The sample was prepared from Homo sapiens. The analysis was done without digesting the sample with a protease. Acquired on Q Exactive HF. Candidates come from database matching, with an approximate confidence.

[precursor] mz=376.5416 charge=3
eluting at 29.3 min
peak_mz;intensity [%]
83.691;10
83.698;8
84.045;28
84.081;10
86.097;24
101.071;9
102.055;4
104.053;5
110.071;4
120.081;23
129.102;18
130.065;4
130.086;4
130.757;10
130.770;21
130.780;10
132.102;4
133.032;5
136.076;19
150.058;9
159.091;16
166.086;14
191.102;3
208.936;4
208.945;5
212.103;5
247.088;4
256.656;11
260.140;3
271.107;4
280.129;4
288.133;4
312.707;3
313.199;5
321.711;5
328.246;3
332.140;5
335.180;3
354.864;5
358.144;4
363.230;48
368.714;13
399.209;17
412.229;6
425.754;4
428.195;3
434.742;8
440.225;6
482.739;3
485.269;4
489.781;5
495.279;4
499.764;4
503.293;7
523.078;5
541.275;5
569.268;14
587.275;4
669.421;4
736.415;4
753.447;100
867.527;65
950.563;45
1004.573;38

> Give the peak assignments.
y(1) +M 150.058; b(4)²⁺ 256.656; b(5)²⁺ +I 313.199; b(6) +Q 753.447; b(7)²⁺ +P 425.754; b(8)²⁺ +Q 489.781; y(3)-NH3 358.144; b(4)-NH3 495.279; b(6)-NH3 736.415; b(6)-NH3²⁺ 368.714; imm(Q-NH3) 84.045; imm(L/I) 86.097; imm(Q) 101.071; imm(M) 104.053

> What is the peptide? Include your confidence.
ARQRIQPQM
Probability correct: 99%
Next best: nothing close